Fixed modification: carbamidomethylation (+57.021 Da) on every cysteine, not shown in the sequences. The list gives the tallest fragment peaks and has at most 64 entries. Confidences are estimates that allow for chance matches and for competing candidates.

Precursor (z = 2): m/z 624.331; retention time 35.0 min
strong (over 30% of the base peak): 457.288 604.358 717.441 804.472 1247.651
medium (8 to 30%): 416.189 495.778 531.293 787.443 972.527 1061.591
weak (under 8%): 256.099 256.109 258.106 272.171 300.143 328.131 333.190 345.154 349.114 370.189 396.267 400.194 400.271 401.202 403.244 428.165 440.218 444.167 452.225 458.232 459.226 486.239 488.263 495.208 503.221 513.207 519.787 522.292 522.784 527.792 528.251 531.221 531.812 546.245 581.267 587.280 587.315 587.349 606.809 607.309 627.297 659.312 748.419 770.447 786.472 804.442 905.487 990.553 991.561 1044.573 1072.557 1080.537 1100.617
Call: GEAWSLFGKPR 0.99
Modified residues: none | Theoretical neutral mass: 1246.6459 Da | Matched intensity: 73% | Neutral mass: 1246.647 Da
What each peak is: 272.171 y2 +PR, 400.271 y3 +K, 457.288 y4 +G, 604.358 y5 +F, 717.441 y6 +L, 804.472 y7 +S, 990.553 y8 +W, 495.778 y8++, 1061.591 y9 +A, 531.293 y9++, 258.106 b3 +GEA, 531.221 b5 +WS, 786.472 y7-H2O, 787.443 y7-NH3, 1044.573 y9-NH3, 522.292 y9-H2O++, 522.784 y9-NH3++, 587.315 y10-NH3++, 513.207 b5-H2O, 503.221 a5, 1247.651 p, 333.190 internal FGK, 345.154 internal AWS

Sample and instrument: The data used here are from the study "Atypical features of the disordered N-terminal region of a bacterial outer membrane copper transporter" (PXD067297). In terms of species, the sample is from Caulobacter vibrioides NA1000. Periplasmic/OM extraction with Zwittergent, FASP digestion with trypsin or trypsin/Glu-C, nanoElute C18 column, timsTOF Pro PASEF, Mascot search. Digestion: trypsin. Instrument | timsTOF Pro.